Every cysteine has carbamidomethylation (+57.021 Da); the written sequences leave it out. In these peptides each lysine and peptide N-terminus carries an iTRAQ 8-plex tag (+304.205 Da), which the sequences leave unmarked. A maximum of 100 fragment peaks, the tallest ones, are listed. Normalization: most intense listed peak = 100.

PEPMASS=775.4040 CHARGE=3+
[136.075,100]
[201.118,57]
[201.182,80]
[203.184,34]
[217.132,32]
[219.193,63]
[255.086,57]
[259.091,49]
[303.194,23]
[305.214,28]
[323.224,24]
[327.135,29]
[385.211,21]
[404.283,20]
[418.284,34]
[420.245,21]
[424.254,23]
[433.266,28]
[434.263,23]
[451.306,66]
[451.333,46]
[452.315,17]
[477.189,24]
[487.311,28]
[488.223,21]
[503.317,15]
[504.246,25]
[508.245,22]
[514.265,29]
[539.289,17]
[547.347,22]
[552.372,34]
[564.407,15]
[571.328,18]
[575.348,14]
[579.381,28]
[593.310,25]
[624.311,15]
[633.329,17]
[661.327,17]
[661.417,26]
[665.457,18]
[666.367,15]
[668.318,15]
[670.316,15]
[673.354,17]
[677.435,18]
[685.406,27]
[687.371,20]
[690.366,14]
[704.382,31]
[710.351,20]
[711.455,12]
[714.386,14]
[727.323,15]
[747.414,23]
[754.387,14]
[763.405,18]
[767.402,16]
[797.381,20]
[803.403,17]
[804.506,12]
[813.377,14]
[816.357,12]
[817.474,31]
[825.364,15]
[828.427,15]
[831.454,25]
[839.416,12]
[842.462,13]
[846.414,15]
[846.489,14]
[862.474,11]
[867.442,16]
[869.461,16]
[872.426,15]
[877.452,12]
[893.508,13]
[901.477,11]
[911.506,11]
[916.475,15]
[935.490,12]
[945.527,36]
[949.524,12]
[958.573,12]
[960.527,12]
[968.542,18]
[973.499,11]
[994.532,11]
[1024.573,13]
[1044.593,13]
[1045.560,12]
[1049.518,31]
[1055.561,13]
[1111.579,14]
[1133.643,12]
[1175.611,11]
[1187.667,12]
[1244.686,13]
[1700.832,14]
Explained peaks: 575.35 is y5, 690.37 is y6 +D, 1049.52 is y9 +DLM, 846.41 is y15++, 433.27 is b1 +Q, 704.38 is b4 +EAA, 817.47 is b5 +L, 945.53 is b6 +Q, 1044.59 is b7 +V, 673.35 is y6-NH3, 803.40 is y7-H2O, 916.48 is y8-H2O, 687.37 is b4-NH3
Peptide: QEAALQVCADLMDLSISR
Match confidence: 90%
PTMs: only the fixed ones; Formula: C90[13C]7H166N27[15N]O33S2; Calculated mass: 2323.1819 Da; Precursor mass error: +3.6 ppm; Matched intensity: 13%; Bond coverage: 9 of 17; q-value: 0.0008; From protein: Pectinesterase (Ahy_A05g025042, A0A445D7V0); Taxon: Arachis hypogaea; Neutral mass: 2323.190 Da; Residues the ladder does not order: E2-A3, C8-A9, D10-M12, L14-R18

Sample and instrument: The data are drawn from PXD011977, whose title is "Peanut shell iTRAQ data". Source species: Arachis hypogaea. Protein digestion was performed with trypsin. These spectra were measured on TripleTOF 5600.